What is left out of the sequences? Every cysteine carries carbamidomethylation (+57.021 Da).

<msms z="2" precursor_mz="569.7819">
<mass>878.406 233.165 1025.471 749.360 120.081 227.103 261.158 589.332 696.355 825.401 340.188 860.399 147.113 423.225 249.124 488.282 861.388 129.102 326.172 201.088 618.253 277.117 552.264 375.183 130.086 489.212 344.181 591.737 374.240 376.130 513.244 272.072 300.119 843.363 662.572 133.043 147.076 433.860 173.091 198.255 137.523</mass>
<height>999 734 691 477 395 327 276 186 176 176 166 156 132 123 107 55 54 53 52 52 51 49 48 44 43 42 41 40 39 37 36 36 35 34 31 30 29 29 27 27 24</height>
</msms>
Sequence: IFECTNLNK
Match probability: 0.99
Calculated mass: 1137.5488 Da | Matched intensity: 75% | Bond coverage: 8 of 8 | Taxon: Trichoplusia ni
Assigned peaks: 120.081 is immonium F; 129.102 is y1-H2O; 130.086 is y1-NH3; 133.043 is immonium C(cam); 147.113 is y1; 233.165 is a2; 249.124 is internal FE-CO; 261.158 is b2; 277.117 is internal FE; 374.240 is y3; 375.183 is y6++; 376.130 is internal CTN; 488.282 is y4; 489.212 is internal CTNL; 513.244 is y8++; 589.332 is y5; 749.360 is y6; 860.399 is b7-H2O; 861.388 is b7-NH3; 878.406 is b7; 1025.471 is y8

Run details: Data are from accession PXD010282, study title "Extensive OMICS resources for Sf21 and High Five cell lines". The study covers Spodoptera frugiperda and Trichoplusia ni. The sample: strain: High Five; material: cells; extract: tryptic peptides, high pH reversed-phase prefractionated; method: MaxQuant Andromeda peak list, HCD FTMS. Enzyme used for proteolysis: trypsin. Peaks come from MaxQuant's processed lists, in which most multiply charged fragments are given as 1+.